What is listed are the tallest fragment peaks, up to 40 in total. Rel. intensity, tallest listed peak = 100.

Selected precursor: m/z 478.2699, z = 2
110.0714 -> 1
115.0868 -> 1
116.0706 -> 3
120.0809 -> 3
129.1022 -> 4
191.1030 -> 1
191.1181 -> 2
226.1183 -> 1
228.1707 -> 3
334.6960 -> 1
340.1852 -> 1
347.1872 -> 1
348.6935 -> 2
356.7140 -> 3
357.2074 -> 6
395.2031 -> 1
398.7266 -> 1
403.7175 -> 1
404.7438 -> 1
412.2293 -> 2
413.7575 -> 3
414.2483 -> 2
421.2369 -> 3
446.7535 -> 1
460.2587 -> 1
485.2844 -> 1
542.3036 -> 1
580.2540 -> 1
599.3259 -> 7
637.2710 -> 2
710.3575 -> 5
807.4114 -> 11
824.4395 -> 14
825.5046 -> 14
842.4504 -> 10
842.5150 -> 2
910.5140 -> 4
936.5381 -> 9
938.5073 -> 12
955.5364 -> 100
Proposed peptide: REKAGGPQL (0.99)
Modifications: none; Elemental formula: C40H70N14O13; Calculated mass: 954.5247 Da; Precursor error: +0.6 ppm; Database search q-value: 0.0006; Taxon: Homo sapiens; Observed mass: 954.525 Da; Order taken from the database: R1-K3
Ions assigned: 340.1852 = y3-NH3, 348.6935 = b7++, 403.7175 = b8-H2O++, 414.2483 = b3, 485.2844 = b4, 542.3036 = b5, 599.3259 = b6, 807.4114 = b8-NH3, 824.4395 = b8, 955.5364 = precursor

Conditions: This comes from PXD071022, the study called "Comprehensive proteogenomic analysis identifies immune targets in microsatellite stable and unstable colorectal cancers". The biological source of the sample is Homo sapiens. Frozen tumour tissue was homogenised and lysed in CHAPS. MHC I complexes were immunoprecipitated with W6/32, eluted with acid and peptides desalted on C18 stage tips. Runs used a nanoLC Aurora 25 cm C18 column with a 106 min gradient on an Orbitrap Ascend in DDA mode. Experimental condition: material: primary tumor tissue (large intestine); clinical group: colorectal adenocarcinoma; extract: HLA class I peptides (W6/32 immunoprecipitation). Undigested sample; no protease applied. Instrument = Orbitrap Ascend.